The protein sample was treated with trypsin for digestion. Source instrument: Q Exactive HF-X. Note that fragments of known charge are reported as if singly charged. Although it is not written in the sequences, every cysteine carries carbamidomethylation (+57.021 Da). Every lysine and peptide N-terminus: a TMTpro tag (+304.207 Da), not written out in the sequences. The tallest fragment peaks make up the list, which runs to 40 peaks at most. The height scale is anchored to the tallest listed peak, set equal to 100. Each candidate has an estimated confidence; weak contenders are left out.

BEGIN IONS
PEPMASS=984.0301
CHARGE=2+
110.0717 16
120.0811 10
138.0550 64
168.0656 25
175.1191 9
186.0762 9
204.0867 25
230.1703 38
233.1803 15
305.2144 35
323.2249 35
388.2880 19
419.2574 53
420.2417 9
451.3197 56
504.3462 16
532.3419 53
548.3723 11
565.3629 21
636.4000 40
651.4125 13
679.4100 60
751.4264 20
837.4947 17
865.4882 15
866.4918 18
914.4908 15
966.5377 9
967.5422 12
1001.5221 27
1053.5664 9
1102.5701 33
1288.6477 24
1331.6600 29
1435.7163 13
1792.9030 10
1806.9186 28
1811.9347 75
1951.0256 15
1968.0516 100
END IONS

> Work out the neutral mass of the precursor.
1966.046 Da = 2 × (m/z − 1.00728).

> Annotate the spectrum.
b3 679.41, y1 451.32, b1 419.26, b2 532.34, y3 636.40, intact tag 305.21, y7 1102.57, b8 1331.66, y6 1001.52, y8 1288.65, y2 565.36, y4 751.43, a4 837.49, a2 504.35, y5 914.49, b4 865.49, a3 651.41, y9 1435.72, Imm-F 120.08, b5 966.54, b6 1053.57

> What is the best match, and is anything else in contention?
NLFWTSYDANK
Match probability: 0.99

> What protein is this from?
Prolow-density lipoprotein receptor-related protein 1 (LRP1, A0A9F2R5H0), residues 1127 to 1137.

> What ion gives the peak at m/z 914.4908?
The ion at m/z 914.4908 is y5, corresponding to the last 5 residues (YDANK), charge 1+.

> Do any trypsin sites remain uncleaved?
Missed cleavages: none.